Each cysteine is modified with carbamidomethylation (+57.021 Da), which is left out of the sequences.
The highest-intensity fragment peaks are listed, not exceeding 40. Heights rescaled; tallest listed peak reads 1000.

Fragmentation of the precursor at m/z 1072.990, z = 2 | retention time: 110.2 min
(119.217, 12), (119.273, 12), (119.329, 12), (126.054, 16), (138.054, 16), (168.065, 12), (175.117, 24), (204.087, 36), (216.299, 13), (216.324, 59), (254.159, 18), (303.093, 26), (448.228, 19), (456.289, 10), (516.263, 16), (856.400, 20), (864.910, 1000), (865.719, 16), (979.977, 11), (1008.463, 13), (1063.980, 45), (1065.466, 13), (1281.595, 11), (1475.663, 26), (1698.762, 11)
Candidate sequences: {"EATDPRPCEVENAVESWR": "90%"}
Formula: C89H137N27O33S
From protein: F-actin-capping protein subunit alpha-2 (CAPZA2, P47755)
Residues: 104-121
Observed mass: 2143.965 Da
Marked peaks: {"175.117": "y1", "254.159": "PR internal", "448.228": "y3", "856.400": "y14-NH3++", "864.910": "y14++", "1008.463": "y17++", "1063.980": "p-H2O++", "1475.663": "y12"}

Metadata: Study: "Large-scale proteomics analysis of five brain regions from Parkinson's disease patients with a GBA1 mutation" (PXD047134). Species: Homo sapiens. The sample: material: brain tissue; clinical group: idiopathic Parkinson's disease. Digestion enzyme: trypsin. Precursors were fragmented using HCD; instrument: Q Exactive HF.